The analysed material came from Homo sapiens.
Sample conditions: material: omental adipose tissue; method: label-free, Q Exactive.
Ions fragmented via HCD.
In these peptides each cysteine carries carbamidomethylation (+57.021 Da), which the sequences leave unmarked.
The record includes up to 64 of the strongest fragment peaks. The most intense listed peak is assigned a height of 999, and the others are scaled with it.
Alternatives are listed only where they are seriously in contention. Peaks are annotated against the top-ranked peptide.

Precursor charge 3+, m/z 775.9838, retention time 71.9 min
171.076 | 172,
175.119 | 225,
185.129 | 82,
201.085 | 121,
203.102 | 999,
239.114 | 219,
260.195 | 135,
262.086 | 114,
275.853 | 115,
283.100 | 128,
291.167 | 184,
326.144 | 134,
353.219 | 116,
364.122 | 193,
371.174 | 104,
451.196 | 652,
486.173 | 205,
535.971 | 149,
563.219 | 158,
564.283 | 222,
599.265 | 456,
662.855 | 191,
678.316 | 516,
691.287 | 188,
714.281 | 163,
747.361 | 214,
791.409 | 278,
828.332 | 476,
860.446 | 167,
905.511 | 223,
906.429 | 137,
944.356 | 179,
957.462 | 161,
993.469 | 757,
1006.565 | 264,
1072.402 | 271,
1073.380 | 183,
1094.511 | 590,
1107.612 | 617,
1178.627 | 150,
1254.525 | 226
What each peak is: 291.167 y3 +GSK; 451.196 y4 +C; 564.283 y5 +L; 678.316 y6 +N; 791.409 y7 +I; 906.429 y8 +D; 993.469 y9 +S; 1094.511 y10 +T; 1254.525 y11 +C; 239.114 b2 +HT; 326.144 b3 +S; 486.173 b4 +C; 599.265 b5 +I; 714.281 b6 +D; 828.332 b7 +N; 1072.402 b9 +N[Deamidated]E; 262.086 int(CT)
Match: HTSCIDNN[Deamidated]ECTSDINLCGSK, probability 0.95; alternatively HTSCIDN[Deamidated]NECTSDINLCGSK, probability 0.05
Same sequence; the site is what is uncertain.
Modifications: deamidation on N8; Matched intensity: 52%; Protein match: Fibrillin-1 (FBN1, P35555); Residues: 2519-2538; Observed mass: 2324.930 Da; Residues whose order the peaks leave open: H1-T2, N8-E9, G18-K20